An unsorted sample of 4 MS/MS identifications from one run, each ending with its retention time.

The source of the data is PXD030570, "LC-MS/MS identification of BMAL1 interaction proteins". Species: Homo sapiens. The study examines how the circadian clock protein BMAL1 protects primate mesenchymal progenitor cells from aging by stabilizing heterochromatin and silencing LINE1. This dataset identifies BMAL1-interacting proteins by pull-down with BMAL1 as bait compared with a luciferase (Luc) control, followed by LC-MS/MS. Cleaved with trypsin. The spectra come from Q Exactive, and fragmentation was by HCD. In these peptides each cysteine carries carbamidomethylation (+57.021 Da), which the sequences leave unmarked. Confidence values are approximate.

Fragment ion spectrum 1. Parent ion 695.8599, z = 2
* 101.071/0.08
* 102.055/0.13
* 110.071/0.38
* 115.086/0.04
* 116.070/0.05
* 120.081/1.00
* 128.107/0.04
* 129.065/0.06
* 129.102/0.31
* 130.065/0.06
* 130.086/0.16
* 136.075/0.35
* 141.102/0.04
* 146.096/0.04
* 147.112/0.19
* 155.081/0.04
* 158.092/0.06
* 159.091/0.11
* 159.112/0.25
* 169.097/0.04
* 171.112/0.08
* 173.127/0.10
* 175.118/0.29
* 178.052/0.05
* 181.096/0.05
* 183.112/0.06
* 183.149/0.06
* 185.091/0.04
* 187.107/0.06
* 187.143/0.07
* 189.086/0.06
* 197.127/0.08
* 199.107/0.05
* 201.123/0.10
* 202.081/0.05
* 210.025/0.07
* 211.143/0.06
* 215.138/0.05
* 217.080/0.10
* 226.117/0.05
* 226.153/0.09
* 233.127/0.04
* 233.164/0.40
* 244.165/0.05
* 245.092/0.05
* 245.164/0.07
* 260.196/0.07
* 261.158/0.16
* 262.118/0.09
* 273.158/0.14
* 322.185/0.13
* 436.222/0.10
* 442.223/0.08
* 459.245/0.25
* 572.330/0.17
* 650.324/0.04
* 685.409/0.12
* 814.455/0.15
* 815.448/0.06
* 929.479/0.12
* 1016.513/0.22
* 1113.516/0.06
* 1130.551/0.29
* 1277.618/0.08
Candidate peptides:
1. IFNSDELIHFR	0.99
Fragment matches:
  175.118 y1 +R
  322.185 y2 +F
  459.245 y3 +H
  572.330 y4 +I
  685.409 y5 +L
  814.455 y6 +E
  929.479 y7 +D
  1016.513 y8 +S
  1130.551 y9 +N
  1277.618 y10 +F
  261.158 b2 +IF
  158.092 y1-NH3
  442.223 y3-NH3
  1113.516 y9-NH3
  233.164 a2
  202.081 int. NS
  262.118 int. FN
  102.055 immonium E
  110.071 immonium H
  120.081 immonium F
Eluted at 59.5 min

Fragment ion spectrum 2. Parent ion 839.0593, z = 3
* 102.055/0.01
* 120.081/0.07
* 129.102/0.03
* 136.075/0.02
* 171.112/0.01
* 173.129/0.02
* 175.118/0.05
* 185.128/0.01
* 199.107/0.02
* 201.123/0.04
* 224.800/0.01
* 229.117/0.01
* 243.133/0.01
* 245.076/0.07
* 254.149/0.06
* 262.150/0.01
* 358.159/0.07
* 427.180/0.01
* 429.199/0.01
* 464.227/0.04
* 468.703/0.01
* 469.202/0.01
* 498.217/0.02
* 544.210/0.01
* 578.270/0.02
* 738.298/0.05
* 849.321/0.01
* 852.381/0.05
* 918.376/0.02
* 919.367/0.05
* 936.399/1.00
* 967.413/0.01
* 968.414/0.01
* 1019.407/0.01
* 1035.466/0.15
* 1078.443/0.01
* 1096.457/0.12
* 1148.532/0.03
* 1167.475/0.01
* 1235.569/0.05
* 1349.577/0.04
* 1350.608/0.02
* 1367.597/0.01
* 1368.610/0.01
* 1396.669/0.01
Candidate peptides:
1. DKM(ox)NSFIDELASLVPTCNAMSR	0.99
Fragment matches:
  175.118 y1 +R
  262.150 y2 +S
  464.227 y4 +AM
  578.270 y5 +N
  738.298 y6 +C
  936.399 y8 +PT
  468.703 y8(2+)
  1035.466 y9 +V
  1235.569 y11 +SL
  852.381 b7
  967.413 b8 +D
  1096.457 b9 +E
  1367.597 b12 +LAS
  919.367 y8-NH3
  1078.443 b9-H2O
  171.112 int. PT-CO
  173.129 int. SL-CO
  185.128 int. LA
  199.107 int. PT
  201.123 int. SL
  229.117 int. ID
  243.133 int. EL
  245.076 int. DE
  358.159 int. IDE
  429.199 int. DELA
  102.055 immonium E
  120.081 immonium F
  469.202 y8(2+) isotope
  968.414 b8 isotope
  1368.610 b12 isotope
Eluted at 76.6 min

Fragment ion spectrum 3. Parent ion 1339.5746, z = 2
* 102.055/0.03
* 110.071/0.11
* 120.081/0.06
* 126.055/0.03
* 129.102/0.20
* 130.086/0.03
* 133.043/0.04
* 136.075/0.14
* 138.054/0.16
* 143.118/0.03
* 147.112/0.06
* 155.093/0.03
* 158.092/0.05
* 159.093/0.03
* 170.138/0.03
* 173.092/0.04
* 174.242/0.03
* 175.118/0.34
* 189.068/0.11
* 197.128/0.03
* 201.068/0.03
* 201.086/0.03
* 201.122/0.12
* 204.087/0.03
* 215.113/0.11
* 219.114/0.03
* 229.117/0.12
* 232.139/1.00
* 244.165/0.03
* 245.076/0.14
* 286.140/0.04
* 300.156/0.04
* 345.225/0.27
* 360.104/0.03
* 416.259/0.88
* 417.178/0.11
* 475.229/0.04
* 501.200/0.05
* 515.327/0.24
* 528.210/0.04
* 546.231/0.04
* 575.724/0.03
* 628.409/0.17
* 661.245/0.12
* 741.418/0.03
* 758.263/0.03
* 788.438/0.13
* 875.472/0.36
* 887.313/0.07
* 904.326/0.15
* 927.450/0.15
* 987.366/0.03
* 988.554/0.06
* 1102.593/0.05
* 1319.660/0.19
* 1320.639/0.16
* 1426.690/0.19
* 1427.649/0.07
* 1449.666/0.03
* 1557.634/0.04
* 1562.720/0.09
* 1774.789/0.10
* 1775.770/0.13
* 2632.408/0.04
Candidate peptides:
1. MGLDEDNEPDNEGCNLSCLVAIGR	0.99
Fragment matches:
  175.118 y1 +R
  232.139 y2 +G
  345.225 y3 +I
  416.259 y4 +A
  515.327 y5 +V
  628.409 y6 +L
  788.438 y7 +C
  875.472 y8 +S
  988.554 y9 +L
  1102.593 y10 +N
  1319.660 y12 +GC
  1562.720 y14 +NE
  1774.789 y16 +PD
  189.068 b2 +MG
  417.178 b4 +LD
  661.245 b6 +ED
  904.326 b8 +NE
  158.092 y1-NH3
  215.113 y2-NH3
  528.210 b5-H2O
  758.263 b7-NH3
  887.313 b8-NH3
  201.122 int. LS
  229.117 int. LD
  245.076 int. DE
  286.140 int. GLD
  360.104 int. DED
  102.055 immonium E
  133.043 immonium C(cam)
Eluted at 68.3 min

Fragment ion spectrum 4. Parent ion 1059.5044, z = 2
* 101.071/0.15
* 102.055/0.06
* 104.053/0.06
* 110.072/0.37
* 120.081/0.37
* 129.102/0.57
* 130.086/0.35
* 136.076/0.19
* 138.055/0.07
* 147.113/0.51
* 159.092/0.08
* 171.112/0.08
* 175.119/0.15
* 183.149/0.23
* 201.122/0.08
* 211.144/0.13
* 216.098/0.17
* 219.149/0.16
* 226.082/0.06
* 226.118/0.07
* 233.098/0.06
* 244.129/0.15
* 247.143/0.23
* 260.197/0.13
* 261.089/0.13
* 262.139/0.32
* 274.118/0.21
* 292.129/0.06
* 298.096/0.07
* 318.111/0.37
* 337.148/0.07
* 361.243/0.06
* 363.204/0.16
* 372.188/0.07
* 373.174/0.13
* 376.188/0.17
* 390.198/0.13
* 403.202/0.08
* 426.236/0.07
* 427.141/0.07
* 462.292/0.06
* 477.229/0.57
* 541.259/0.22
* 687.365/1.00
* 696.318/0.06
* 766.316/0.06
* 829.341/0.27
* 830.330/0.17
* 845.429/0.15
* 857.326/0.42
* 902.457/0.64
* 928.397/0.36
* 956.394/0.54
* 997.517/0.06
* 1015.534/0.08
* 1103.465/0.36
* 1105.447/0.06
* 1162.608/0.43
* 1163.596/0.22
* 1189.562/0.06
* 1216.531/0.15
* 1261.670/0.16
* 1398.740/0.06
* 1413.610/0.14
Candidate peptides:
1. MEGLECHVFIGGTPLSQDK	0.99
Fragment matches:
  147.113 y1 +K
  262.139 y2 +D
  390.198 y3 +Q
  477.229 y4 +S
  687.365 y6 +PL
  845.429 y8 +GT
  902.457 y9 +G
  1015.534 y10 +I
  1162.608 y11 +F
  1261.670 y12 +V
  1398.740 y13 +H
  261.089 b2 +ME
  318.111 b3 +G
  857.326 b7
  956.394 b8 +V
  1103.465 b9 +F
  129.102 y1-H2O
  130.086 y1-NH3
  244.129 y2-H2O
  372.188 y3-H2O
  373.174 y3-NH3
  233.098 a2
  928.397 a8
  171.112 int. GL
  183.149 int. PL-CO
  201.122 int. LS
  211.144 int. PL
  216.098 int. SQ
  219.149 int. VF-CO
  247.143 int. VF
  298.096 int. CH
  426.236 int. PLSQ
  427.141 int. ECH
  541.259 int. PLSQD
  101.071 immonium Q
  102.055 immonium E
  104.053 immonium M
  110.072 immonium H
  120.081 immonium F
Eluted at 57.7 min